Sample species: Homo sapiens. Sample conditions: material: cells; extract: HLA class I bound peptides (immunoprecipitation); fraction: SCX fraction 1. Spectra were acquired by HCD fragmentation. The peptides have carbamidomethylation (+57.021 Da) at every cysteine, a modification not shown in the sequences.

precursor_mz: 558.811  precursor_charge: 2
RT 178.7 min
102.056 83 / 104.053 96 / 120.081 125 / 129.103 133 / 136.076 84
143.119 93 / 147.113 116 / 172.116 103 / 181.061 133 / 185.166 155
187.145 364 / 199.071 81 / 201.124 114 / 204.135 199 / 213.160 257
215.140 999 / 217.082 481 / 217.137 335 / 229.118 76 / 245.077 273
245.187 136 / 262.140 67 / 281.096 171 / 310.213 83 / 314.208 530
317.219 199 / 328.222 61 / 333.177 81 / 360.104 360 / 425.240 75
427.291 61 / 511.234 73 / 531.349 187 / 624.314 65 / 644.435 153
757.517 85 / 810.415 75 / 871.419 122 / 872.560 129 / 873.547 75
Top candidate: DQ(deam)DLITIIGK (confidence 0.99)
Elemental formula: C49H85N11O18
Theoretical neutral mass: 1115.6074 Da
Intensity explained: 40%
Species: Homo sapiens
Neutral mass: 1115.607 Da
Fragment assignments: 147.113 is y1 | 204.135 is y2 | 317.219 is y3 | 531.349 is y5 | 644.435 is y6 | 757.517 is y7 | 245.077 is b2 | 360.104 is b3 | 129.103 is y1-H2O | 314.208 is y6-NH3^2 | 217.082 is a2 | 310.213 is int LIT-H2O | 328.222 is int LIT